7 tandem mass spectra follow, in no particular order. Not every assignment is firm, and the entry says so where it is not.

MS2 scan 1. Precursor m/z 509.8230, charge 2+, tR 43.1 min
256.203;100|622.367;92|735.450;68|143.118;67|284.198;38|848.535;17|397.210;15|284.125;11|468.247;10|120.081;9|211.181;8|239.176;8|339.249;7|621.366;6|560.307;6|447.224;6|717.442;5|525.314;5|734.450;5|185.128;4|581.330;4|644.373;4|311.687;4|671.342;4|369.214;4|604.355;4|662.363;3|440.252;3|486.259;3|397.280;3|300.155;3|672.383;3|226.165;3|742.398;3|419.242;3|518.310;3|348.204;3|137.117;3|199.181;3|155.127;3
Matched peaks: 622.37 is y5, 311.69 is y5^2, 735.45 is y6 +I, 848.54 is y7 +L, 284.20 is b3 +IGL, 397.28 is b4 +I, 143.12 is a2, 256.20 is a3, 348.20 is internal HLP
Best hit: IGLIQHLPK (confidence 55%); alternatively anything else (confidence 45%)

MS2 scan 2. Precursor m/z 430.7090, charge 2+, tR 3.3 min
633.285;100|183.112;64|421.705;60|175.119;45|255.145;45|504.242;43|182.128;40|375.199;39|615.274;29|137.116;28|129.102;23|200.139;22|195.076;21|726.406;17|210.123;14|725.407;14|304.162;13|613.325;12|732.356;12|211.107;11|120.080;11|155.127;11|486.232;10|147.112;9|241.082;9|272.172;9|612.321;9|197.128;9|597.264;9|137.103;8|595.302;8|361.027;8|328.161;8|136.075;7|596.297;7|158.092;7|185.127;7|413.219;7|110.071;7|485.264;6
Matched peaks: 175.12 is y1 +R, 304.16 is y2 +E, 375.20 is y3 +A, 504.24 is y4 +E, 633.29 is y5 +E, 732.36 is y6 +V, 158.09 is y1-17, 486.23 is y4-18, 615.27 is y5-18, 210.12 is b2-18, 211.11 is b2-17, 200.14 is a2, 421.71 is p-18^2
Best hit: QVEEAER (confidence 99%)

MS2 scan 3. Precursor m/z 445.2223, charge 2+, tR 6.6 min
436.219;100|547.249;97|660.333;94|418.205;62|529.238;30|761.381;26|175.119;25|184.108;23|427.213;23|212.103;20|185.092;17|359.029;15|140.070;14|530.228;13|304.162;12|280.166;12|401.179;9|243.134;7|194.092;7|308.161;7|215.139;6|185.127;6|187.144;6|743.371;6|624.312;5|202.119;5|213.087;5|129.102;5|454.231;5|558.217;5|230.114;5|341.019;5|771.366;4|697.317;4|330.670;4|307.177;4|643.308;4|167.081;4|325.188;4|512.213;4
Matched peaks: 175.12 is y1 +R, 304.16 is y2 +E, 418.21 is y3 +N, 547.25 is y4 +E, 660.33 is y5 +L, 330.67 is y5^2, 761.38 is y6 +T, 230.11 is b2 +QT, 401.18 is y3-17, 529.24 is y4-18, 643.31 is y5-17, 743.37 is y6-18, 212.10 is b2-18, 213.09 is b2-17, 325.19 is b3-18, 454.23 is b4-18, 697.32 is b6-18, 202.12 is a2, 436.22 is p-18^2, 187.14 is internal TL-28, 215.14 is internal TL, 243.13 is internal LE
Best hit: QTLENER (confidence 99%)

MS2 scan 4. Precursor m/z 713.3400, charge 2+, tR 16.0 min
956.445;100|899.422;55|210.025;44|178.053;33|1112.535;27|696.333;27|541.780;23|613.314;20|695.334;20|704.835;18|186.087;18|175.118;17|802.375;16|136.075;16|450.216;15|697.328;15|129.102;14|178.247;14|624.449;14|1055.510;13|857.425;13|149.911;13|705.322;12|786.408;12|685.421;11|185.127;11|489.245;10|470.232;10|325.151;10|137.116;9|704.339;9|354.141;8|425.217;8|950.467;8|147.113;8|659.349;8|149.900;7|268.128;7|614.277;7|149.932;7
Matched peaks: 175.12 is y1 +R, 489.25 is y4 +NEA, 705.32 is y6 +TD, 802.38 is y7 +P, 899.42 is y8 +P, 450.22 is y8^2, 956.45 is y9 +G, 1055.51 is y10 +V, 1112.54 is y11 +G, 186.09 is b2 +GQ, 470.23 is b5 +QGV, 354.14 is b4-17, 704.34 is p-18^2, 704.84 is p-17^2
Best hit: GQQGVGPPTDNEAR (confidence 99%)

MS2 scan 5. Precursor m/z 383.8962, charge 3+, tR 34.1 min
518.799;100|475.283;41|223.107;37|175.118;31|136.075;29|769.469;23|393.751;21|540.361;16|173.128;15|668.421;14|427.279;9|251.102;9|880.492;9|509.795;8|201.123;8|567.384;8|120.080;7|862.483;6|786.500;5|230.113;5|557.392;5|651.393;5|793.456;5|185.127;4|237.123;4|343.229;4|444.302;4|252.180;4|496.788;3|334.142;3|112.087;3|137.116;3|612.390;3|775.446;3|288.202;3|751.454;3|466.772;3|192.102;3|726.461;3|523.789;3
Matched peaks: 175.12 is y1 +R, 444.30 is y3 +LR, 557.39 is y4 +L, 343.23 is y5^2 +Q, 786.50 is y6 +T, 393.75 is y6^2, 475.28 is y7^2 +Y, 518.80 is y8^2 +S, 201.12 is b2 +LS, 427.28 is y3-17, 540.36 is y4-17, 668.42 is y5-17, 769.47 is y6-17, 466.77 is y7-17^2, 509.80 is y8-18^2, 173.13 is a2, 223.11 is internal SY-28, 230.11 is internal TQ, 251.10 is internal SY, 112.09 is R-17 immonium, 136.08 is Y immonium
Best hit: LSYTQLLRR (confidence 99%)

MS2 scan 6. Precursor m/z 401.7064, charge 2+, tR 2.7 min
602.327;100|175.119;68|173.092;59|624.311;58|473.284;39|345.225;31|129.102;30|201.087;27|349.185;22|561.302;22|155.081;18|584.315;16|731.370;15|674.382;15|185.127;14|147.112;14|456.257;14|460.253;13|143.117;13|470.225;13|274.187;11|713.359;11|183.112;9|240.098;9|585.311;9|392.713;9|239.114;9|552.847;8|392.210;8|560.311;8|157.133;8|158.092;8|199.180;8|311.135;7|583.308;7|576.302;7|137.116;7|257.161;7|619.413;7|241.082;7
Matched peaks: 175.12 is y1 +R, 274.19 is y2 +V, 345.23 is y3 +A, 473.28 is y4 +Q, 602.33 is y5 +E, 731.37 is y6 +E, 201.09 is b2 +AE, 158.09 is y1-17, 257.16 is y2-17, 456.26 is y4-17, 584.32 is y5-18, 713.36 is y6-18, 173.09 is a2
Best hit: AEEQAVR (confidence 99%)

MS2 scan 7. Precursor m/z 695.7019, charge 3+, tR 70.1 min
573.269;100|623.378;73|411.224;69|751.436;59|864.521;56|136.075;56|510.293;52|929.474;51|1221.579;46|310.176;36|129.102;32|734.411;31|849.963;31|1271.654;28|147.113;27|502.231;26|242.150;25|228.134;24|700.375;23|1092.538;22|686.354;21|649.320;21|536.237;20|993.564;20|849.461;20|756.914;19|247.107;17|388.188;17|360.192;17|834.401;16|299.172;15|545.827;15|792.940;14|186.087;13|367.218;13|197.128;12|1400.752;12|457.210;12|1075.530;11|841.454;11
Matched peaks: 147.11 is y1 +K, 310.18 is y2 +Y, 411.22 is y3 +T, 510.29 is y4 +V, 623.38 is y5 +L, 751.44 is y6 +Q, 864.52 is y7 +L, 993.56 is y8 +E, 1271.65 is y10 +DY, 700.38 is y11^2 +K, 756.91 is y12^2 +I, 849.46 is y14^2 +NA, 388.19 is b3 +(-17.03)-QYI, 502.23 is b4 +N, 573.27 is b5 +A, 686.35 is b6 +I, 929.47 is b8 +KD, 1092.54 is b9 +Y, 1221.58 is b10 +E, 129.10 is y1-18, 734.41 is y6-17, 367.22 is y6-18^2, 247.11 is a2, 360.19 is a3, 186.09 is internal NA, 228.13 is internal IN, 242.15 is internal LQ, 299.17 is internal INA, 536.24 is internal KDYE, 136.08 is Y immonium, 849.96 is y14^2+i
Best hit: (-17.03)-QYINAIKDYELQLVTYK (confidence 99%)

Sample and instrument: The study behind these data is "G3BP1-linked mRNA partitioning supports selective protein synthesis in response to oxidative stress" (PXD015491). The biological material was derived from Homo sapiens. Sample details: strain: PC-3; material: cells; extract: streptavidin pull-down of APEX-biotinylated proteins; silac mix: light empty-vector APEX control and heavy APEX-G3BP1. Protein cleavage by trypsin. These are HCD spectra acquired on Orbitrap Fusion Lumos.